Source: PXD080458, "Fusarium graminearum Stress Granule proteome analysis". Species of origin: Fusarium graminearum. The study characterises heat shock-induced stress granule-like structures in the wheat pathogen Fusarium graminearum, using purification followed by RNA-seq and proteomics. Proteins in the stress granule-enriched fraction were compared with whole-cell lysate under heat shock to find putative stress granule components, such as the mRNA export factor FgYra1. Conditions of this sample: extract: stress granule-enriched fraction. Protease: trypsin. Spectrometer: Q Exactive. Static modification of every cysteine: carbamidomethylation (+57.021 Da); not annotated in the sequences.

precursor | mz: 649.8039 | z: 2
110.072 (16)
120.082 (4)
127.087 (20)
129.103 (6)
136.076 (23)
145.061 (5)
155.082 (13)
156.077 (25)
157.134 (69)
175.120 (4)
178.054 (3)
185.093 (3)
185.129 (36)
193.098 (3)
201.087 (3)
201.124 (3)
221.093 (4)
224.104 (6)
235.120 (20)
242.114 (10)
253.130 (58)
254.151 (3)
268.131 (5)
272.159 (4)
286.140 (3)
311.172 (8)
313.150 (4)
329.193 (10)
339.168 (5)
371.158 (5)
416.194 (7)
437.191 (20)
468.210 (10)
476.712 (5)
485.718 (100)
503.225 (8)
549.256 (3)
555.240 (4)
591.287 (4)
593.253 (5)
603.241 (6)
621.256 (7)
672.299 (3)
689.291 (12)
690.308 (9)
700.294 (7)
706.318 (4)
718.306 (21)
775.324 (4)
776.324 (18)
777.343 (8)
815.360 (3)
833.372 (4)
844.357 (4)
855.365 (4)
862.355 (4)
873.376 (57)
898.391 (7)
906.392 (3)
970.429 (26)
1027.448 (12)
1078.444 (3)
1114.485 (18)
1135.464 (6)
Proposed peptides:
1. ALSGPPSGESYPH (prob. 99%)
PTMs: none
Calculated mass: 1297.5939 Da
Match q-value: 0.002
Neutral mass: 1297.593 Da
Cleavage: one end was not made by the enzyme
Order not shown by the fragments: A1-L2, G8-E9
Annotated peaks:
- y9++, 485.718
- a2+, 157.134
- y2+, 253.130
- y8+, 873.376
- b2+, 185.129
- y9+, 970.429
- y1+, 156.077
- imm. Y, 136.076
- y2-H2O+, 235.120
- int GP-CO, 127.087
- y8++, 437.191
- y7+, 776.324
- y11+, 1114.485
- imm. H, 110.072
- int GP, 155.082
- y6+, 689.291
- y10+, 1027.448
- int PPSGE, 468.210
- int SGP, 242.114
- y4+, 503.225
- b4-H2O+, 311.172
- y3+, 416.194
- int PSGESY, 621.256
- int SGP-H2O, 224.104
- int SGPP, 339.168
- y9-H2O++, 476.712
- int PSGE, 371.158
- int SG, 145.061
- b3+, 272.159
- int PPSGES, 555.240
- y8-H2O+, 855.365
- int PS, 185.093
- int LS, 201.124
- b3-H2O+, 254.151